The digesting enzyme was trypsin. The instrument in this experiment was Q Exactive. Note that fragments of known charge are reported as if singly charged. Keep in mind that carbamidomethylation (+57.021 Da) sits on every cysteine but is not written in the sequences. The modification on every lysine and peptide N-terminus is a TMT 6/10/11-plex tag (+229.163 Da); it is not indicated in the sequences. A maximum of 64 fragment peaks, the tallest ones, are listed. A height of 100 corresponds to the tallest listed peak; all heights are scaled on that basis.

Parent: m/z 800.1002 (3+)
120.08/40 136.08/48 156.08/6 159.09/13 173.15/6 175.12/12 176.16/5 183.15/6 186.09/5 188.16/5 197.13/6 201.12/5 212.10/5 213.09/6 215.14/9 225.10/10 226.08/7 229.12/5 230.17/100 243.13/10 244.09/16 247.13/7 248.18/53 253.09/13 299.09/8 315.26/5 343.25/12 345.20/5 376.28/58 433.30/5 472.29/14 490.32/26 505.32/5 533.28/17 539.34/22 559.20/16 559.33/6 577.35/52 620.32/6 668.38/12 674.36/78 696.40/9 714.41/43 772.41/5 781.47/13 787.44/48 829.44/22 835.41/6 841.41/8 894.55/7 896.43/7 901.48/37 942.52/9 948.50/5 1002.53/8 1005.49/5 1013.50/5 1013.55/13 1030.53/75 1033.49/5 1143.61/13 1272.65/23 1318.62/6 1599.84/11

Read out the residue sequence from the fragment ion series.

The precursor m/z of 800.1002 at charge 3+ translates to a neutral mass of 2397.279 Da.

y ions read from the C-terminal end; the starting point is water plus a proton (19.018):
y1 376.28: +357.26 = K(+229.16)
y2 490.32: +114.04 = N
y3 577.35: +87.03 = S
y4 714.41: +137.06 = H
y5 829.44: +115.03 = D
y6 942.52: +113.08 = L/I
y7 1013.55: +71.03 = A
Beyond the last y ion, up to the whole peptide (MH+): 1384.74 = a gap of unknown composition

In the b series, reading runs from the N-terminus and begins at a proton (1.007):
b1 343.25: +342.24 = L/I with the terminal +229.16
b2 472.29: +129.04 = E
b3 559.33: +87.04 = S
b4 674.36: +115.03 = D
b5 787.44: +113.08 = L/I
b6 901.48: +114.04 = N
b7 1030.53: +129.05 = E
b8 1143.61: +113.08 = L/I
b9 1272.65: +129.04 = E

From b 1272.65, y 1013.55 and the neutral mass: 113.09 = L/I

The matched peptide reads LESDINELEIALDHSNK and has a calculated mass of 2397.279 Da. The masses do not tell L from I, so that choice is not read from the ladders.

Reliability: very strong
Matched peaks: 201.12 = int(DI-CO); 215.14 = int(EL-CO); 225.10 = int(HS); 226.08 = int(NE-H2O); 229.12 = int(DI); 230.17 = tag ion; 243.13 = int(EL); 244.09 = int(NE); 253.09 = int(DH); 315.26 = a1; 343.25 = b1; 376.28 = y1; 472.29 = b2; 490.32 = y2; 559.33 = b3; 577.35 = y3; 674.36 = b4; 696.40 = y4-H2O; 714.41 = y4; 787.44 = b5; 829.44 = y5; 901.48 = b6; 942.52 = y6; 1002.53 = a7; 1013.50 = b7-NH3; 1013.55 = y7; 1030.53 = b7; 1143.61 = b8; 1272.65 = b9